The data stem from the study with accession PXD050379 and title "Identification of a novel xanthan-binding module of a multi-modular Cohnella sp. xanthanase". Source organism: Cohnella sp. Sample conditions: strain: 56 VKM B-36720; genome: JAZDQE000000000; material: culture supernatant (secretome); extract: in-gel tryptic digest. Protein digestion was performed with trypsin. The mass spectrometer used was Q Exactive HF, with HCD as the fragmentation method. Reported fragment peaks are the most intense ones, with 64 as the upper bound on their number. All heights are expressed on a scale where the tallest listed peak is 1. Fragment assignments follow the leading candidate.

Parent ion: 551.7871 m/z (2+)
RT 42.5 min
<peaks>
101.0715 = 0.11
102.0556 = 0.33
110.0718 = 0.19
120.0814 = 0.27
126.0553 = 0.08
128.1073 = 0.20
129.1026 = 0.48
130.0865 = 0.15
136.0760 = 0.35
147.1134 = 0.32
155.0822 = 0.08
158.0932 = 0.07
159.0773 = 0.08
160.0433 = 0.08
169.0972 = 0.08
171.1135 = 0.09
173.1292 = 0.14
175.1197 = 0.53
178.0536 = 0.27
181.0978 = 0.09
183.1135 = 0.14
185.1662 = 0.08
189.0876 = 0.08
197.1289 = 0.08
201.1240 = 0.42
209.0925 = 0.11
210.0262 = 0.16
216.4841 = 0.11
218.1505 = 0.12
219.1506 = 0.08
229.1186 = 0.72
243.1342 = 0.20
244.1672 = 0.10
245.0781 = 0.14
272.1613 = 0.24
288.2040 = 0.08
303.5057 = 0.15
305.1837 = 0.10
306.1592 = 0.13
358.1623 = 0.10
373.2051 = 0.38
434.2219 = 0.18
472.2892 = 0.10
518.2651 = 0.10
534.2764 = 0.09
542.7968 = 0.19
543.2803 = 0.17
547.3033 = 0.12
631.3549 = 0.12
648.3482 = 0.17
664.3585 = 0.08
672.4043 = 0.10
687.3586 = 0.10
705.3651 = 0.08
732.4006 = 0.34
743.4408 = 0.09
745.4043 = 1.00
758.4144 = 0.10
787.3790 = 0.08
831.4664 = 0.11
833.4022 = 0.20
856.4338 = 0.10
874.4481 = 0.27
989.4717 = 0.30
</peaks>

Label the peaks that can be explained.
imm Q = 101.0715, imm E = 102.0556, y1-NH3 = 158.0932, y1 = 175.1197, a2 = 201.1240, b2 = 229.1186, y2 = 306.1592, b3 = 358.1623, y6++ = 373.2051, y3 = 434.2219, y4 = 547.3033, y5 = 648.3482, y6 = 745.4043, y7-H2O = 856.4338, y7 = 874.4481, y8 = 989.4717

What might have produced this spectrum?
1. IDEPTLQMR, 99%

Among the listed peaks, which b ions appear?
b2 and b3.

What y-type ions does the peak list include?
y1, y2, y3, y4, y5, y6, y7 and y8.

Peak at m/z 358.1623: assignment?
m/z 358.1623 is b3: the first 3 residues (IDE), charge 1+.

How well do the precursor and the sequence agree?
Error +9.8 ppm vs. calculated m/z 551.7817.